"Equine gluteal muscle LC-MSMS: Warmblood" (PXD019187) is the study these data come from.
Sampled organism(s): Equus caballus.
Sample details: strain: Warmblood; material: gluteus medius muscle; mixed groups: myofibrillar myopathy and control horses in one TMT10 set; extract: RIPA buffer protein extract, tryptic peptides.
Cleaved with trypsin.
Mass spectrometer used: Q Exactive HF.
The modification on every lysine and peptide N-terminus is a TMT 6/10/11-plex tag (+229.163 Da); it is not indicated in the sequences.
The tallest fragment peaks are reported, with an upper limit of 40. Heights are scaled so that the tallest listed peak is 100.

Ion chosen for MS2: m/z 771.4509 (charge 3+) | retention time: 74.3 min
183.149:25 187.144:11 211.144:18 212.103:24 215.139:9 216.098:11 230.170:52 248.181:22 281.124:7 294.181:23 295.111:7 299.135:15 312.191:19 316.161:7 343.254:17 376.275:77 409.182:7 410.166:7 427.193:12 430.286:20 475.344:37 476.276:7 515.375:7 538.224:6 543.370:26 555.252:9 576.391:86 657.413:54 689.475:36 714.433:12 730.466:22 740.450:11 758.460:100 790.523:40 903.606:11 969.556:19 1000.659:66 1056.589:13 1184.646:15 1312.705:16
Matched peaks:
183.149 → int. PL-CO
187.144 → int. LT-CO
211.144 → int. PL
212.103 → int. PN
215.139 → int. LT
216.098 → int. NT
230.170 → whole tag
281.124 → int. PNS-H2O
294.181 → int. PLT-H2O
299.135 → int. PNS
312.191 → int. PLT
343.254 → b1
376.275 → y1
427.193 → int. NTPN
430.286 → b2
475.344 → y2
515.375 → a3
543.370 → b3
555.252 → int. PNSQQ
576.391 → y3
657.413 → b4
689.475 → y4
730.466 → a5
740.450 → b5-H2O
758.460 → b5
790.523 → y5
903.606 → y6
969.556 → b7
1000.659 → y7
1056.589 → b8
1184.646 → b9
1312.705 → b10
Proposed peptide: LSINTPNSQQPLTITVK
Confidence: 99%
Mods: only the fixed ones
Mass error: -9.0 ppm
Intensity explained: 92%
From protein: Complement C3 (C3, A0A9L0RG95)
Position in protein: 481-497
Residues whose order the peaks leave open: P6-N7